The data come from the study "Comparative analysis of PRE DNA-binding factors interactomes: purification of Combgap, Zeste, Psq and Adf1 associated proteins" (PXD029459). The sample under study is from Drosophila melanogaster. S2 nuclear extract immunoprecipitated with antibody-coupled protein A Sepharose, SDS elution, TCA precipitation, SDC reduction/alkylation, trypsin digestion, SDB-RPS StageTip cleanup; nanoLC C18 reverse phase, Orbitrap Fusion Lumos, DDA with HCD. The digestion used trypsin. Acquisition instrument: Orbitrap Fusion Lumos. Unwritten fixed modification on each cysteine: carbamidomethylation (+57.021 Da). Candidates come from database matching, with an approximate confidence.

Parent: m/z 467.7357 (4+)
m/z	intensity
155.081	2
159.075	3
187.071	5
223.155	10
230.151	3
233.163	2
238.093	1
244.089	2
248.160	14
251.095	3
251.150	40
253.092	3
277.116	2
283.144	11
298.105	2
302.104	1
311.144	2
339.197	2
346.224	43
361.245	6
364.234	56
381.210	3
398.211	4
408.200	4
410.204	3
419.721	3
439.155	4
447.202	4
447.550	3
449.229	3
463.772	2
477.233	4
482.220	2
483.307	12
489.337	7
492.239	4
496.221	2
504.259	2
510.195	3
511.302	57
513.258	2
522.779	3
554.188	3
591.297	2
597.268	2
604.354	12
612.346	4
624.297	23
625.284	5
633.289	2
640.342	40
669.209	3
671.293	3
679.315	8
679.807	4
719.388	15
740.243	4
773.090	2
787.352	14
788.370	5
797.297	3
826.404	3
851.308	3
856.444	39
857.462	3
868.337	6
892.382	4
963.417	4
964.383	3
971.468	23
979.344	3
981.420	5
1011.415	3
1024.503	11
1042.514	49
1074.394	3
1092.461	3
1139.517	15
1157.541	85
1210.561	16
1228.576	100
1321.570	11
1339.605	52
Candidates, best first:
1. HLLFEADADHDDKLTK, very strong
Mods: none | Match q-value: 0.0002 | Source protein: Reticulocalbin-3 (scf, Q9W0H8)
Fragment annotation:
ion	m/z
int. AD-CO	159.08
int. AD	187.07
a2	223.16
y2-H2O	230.15
y2	248.16
b2	251.15
int. DH	253.09
int. FE	277.12
b3-H2O	346.22
y3	361.25
b3	364.23
y11+++	410.20
y7-H2O++	419.72
int. DADH	439.16
b8++	449.23
y8-H2O++	477.23
a4	483.31
y4	489.34
b4	511.30
a5	612.35
b5	640.34
y12++	679.32
y6	719.39
b7	826.40
y7	856.44
y8	971.47
y9-H2O	1024.50
y9	1042.51
y10-H2O	1139.52
y10	1157.54
y11-H2O	1210.56
y11	1228.58
y12-H2O	1339.61